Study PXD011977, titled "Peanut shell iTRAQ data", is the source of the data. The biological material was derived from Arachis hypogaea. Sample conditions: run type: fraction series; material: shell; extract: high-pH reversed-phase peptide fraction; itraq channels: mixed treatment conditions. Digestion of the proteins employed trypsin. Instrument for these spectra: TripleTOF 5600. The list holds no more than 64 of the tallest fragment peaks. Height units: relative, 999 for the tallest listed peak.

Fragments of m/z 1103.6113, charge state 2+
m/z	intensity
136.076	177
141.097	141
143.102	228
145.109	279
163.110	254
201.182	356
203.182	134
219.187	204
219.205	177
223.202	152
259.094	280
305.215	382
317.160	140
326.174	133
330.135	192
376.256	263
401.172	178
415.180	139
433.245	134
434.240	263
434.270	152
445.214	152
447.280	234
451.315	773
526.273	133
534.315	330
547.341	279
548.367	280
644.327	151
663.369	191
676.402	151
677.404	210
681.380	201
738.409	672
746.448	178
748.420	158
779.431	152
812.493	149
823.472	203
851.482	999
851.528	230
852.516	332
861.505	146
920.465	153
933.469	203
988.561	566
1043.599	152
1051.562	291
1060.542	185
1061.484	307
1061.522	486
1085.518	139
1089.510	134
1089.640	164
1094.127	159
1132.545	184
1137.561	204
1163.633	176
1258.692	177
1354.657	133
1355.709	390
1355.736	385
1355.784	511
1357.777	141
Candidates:
1. [iTRAQ8plex]-AASFGIPPYSLFEAK[iTRAQ8plex]: very strong
Mods: an iTRAQ 8-plex tag on the N-terminus and an iTRAQ 8-plex tag on K15
Calculated mass: 2205.2295 Da
Precursor error: -9.7 ppm
Explained intensity: 30%
Observed mass: 2205.208 Da
Peak labels: 851.482 = b6+; 451.315 = y1+; 738.409 = b5+; 1355.736 = y9+; 305.215 = whole tag; 534.315 = b3+; 376.256 = b1+; 447.280 = b2+; 681.380 = b4+; 663.369 = b4-H2O+; 136.076 = Imm-Y; 1258.692 = y8+